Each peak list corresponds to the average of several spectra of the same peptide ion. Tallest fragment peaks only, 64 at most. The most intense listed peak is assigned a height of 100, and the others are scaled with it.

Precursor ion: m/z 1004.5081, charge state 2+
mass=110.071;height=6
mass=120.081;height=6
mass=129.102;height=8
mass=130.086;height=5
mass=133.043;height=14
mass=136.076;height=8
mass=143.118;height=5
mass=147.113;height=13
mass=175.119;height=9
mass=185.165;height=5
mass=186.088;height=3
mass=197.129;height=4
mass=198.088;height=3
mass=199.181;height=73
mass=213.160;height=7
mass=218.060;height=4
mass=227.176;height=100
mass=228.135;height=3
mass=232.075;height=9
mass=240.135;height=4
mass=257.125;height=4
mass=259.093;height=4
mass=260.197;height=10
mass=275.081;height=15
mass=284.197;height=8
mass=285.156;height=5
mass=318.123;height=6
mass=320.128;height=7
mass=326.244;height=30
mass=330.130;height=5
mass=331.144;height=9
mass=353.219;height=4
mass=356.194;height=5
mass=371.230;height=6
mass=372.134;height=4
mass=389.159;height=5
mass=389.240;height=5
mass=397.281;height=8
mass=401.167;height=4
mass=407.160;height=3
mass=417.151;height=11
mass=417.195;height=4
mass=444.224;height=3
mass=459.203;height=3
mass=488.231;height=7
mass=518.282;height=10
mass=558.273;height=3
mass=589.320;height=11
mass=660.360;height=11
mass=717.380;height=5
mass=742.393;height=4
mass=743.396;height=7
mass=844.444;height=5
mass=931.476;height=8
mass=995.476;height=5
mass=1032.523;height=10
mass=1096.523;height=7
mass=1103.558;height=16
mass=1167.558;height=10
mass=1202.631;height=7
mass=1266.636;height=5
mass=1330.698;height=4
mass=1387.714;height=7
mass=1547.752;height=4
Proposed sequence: IIVAC(+57.02)GGAVATSTM(+15.99)AAEEIK (confidence 99%)
Elemental formula: C84H146N22O30S2 | Monoisotopic mass: 2007.0017 Da | Explained intensity: 82% | Cleavages seen: 13 of 19 | From protein: PTS system galactitol-specific EIIB component (gatB, P37188) | Location: 5-24 | Stretches of unproven order: C5-A8, S12-M14
Fragment assignments: y1 147.113, y2 260.197, y3 389.240, y4 518.282, y5 589.320, y6 660.360, y9 995.476, y10 1096.523, y11 1167.558, y12 1266.636, b2 227.176, b3 326.244, b4 397.281, b8 742.393, y1-H2O 129.102, y1-NH3 130.086, y3-H2O 371.230, y7-CH4SO 743.396, y8-CH4SO 844.444, y9-CH4SO 931.476, y10-CH4SO 1032.523, y11-CH4SO 1103.558, y12-CH4SO 1202.631, y14-CH4SO 1330.698, y15-CH4SO 1387.714, y16-CH4SO 1547.752, a2 199.181, internal-IV-CO 185.165, internal-GGA 186.088, internal-IV 213.160, internal-C(+57.02)G 218.060, internal-GAV 228.135, internal-AC(+57.02) 232.075, internal-EE 259.093, internal-C(+57.02)GG 275.081, internal-IVA 284.197, internal-GGAV 285.156, internal-TM(+15.99)A 320.128, internal-AEE 330.130, internal-VAC(+57.02) 331.144, internal-AAEE 401.167, internal-STM(+15.99)A 407.160, internal-IVAC(+57.02) 444.224, imm(C(cam)) 133.043

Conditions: The sample is from Escherichia coli. The spectra were recorded with HCD fragmentation.